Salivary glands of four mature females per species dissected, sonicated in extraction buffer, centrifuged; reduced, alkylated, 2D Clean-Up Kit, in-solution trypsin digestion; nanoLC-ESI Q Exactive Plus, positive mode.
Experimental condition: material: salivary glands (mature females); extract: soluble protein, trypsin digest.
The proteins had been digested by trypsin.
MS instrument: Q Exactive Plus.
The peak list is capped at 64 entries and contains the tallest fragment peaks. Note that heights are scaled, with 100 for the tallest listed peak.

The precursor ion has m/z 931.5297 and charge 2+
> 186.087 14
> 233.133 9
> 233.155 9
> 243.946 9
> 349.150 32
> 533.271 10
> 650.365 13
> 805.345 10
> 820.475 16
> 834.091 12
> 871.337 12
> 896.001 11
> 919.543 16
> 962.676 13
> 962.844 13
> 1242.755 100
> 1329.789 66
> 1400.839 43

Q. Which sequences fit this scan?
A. ANYLASPLLVVAYAIAGR (99%)

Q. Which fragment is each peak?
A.
mz,ion
1242.755,y12
1329.789,y13
1400.839,y14
349.150,b3
919.543,y9
820.475,y8
186.087,b2
650.365,y6
896.001,y17²⁺
533.271,b5